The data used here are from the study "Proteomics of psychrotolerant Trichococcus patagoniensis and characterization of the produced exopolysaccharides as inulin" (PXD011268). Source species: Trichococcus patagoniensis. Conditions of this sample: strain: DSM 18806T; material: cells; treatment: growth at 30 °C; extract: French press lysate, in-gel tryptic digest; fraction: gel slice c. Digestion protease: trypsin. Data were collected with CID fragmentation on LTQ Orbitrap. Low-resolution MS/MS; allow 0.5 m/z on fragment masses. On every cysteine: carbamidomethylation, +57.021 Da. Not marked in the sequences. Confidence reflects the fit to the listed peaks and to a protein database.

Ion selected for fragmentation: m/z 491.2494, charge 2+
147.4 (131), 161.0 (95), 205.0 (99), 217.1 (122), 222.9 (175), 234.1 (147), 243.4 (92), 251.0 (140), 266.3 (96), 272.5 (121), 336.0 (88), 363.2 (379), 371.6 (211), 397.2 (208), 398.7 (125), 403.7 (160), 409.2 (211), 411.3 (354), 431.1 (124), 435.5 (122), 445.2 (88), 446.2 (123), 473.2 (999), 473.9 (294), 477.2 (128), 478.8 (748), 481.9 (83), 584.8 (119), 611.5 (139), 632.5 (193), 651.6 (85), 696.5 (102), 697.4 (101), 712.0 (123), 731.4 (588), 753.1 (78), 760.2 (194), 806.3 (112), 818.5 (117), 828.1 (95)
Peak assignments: 446.2 y4, 632.5 y6 +GE, 731.4 y7 +V, 818.5 y8 +S, 251.0 b2 +YS
Interpretation: YSVGEGIEK 95%
PTMs: none; Molecular formula: C43H68N10O16; Theoretical neutral mass: 980.4815 Da; Error: +2.8 ppm; Intensity explained: 15%; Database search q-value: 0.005; From protein: Elongation factor Ts (tsf, A0A2T5IK99); Residues: 270-278